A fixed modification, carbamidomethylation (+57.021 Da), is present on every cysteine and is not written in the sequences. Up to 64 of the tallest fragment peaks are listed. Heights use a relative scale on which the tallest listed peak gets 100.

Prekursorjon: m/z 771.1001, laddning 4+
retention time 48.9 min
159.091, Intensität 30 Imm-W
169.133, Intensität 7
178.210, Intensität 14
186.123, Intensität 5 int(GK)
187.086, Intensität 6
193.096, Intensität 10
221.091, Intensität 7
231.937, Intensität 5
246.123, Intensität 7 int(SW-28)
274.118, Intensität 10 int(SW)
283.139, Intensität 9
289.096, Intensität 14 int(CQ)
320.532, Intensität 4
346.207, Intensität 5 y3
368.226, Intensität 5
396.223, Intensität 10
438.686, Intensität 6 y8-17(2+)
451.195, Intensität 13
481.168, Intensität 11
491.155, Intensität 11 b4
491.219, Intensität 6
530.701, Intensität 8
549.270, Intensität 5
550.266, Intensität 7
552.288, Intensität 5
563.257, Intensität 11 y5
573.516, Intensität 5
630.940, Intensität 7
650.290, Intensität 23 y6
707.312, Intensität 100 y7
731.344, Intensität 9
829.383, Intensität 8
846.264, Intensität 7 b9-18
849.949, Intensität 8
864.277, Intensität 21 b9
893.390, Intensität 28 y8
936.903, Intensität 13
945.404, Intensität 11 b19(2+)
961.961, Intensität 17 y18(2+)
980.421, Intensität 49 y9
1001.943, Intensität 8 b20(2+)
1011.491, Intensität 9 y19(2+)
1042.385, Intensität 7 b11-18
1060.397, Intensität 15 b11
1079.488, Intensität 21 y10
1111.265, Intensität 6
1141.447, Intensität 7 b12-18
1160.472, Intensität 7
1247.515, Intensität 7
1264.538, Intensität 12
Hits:
1. DSCQGDSGGPVVCSGKLQGIVSWGSGCAQK (prob. 90%)
Calculated monoisotopic mass: 3080.3750 Da | Bonds covered: 12 of 29 | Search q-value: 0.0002 | Source protein: Serine protease 1 (PRSS1, P00760) | Protein's organism: Bos taurus

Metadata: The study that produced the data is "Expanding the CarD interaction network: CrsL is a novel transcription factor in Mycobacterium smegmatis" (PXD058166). This sample is of Mycolicibacterium smegmatis origin. Sample details: material: cells; genotype: CarD-FLAG; treatment: anhydrotetracycline induction; dose: 1 ng/mL anhydrotetracycline; time: exponential phase (6 h); medium: Middlebrook 7H9 with 0.2% glycerol and 0.05% Tween 80; extract: anti-FLAG immunoprecipitation eluate. Peptides were generated by digestion with trypsin. These are HCD spectra acquired on Orbitrap Fusion Lumos.